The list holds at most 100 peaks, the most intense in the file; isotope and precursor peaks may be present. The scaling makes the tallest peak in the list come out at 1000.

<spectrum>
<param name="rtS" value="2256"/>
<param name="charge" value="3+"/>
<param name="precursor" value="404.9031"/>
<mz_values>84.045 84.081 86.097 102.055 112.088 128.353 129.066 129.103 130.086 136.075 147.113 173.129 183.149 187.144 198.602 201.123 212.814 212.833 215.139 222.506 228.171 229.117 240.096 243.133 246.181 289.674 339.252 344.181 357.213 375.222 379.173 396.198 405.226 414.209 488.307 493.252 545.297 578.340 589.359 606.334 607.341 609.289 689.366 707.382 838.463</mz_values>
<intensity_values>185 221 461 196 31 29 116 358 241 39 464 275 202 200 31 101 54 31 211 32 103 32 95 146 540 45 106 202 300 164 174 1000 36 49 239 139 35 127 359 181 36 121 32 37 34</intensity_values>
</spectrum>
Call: EQRPITLEVK
Probability: 99%
Calculated mass: 1211.6874 Da
Precursor error: +0.1 ppm
Explained intensity: 81%
Backbone bonds with an ion: 6 of 9
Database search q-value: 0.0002
Annotation: Imm-E-H2O = 84.05 | Imm-K-NH3 = 84.08 | Imm-L/I = 86.10 | a1 = 102.06 | Imm-R-NH3 = 112.09 | y1-H2O = 129.10 | y1-NH3 = 130.09 | y1 = 147.11 | int. IT-CO = 187.14 | b3-H2O++ = 198.60 | int. EV-CO = 201.12 | int. IT = 215.14 | y2-H2O = 228.17 | int. EV = 229.12 | b2-H2O = 240.10 | int. LE = 243.13 | y2 = 246.18 | int. TLE = 344.18 | y3-H2O = 357.21 | y3 = 375.22 | b3-H2O = 396.20 | b3 = 414.21 | y4 = 488.31 | b4-H2O = 493.25 | y5 = 589.36 | b5-H2O = 606.33 | b5-H2O 13C = 607.34 | b6-H2O = 707.38

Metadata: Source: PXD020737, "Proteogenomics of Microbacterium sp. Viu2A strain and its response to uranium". Sample species: Microbacterium sp. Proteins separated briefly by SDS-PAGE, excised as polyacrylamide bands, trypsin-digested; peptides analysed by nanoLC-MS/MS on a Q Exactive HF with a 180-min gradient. Sample conditions: strain: Viu2A. enzyme=trypsin. The mass spectrometer used for acquisition was Q Exactive HF.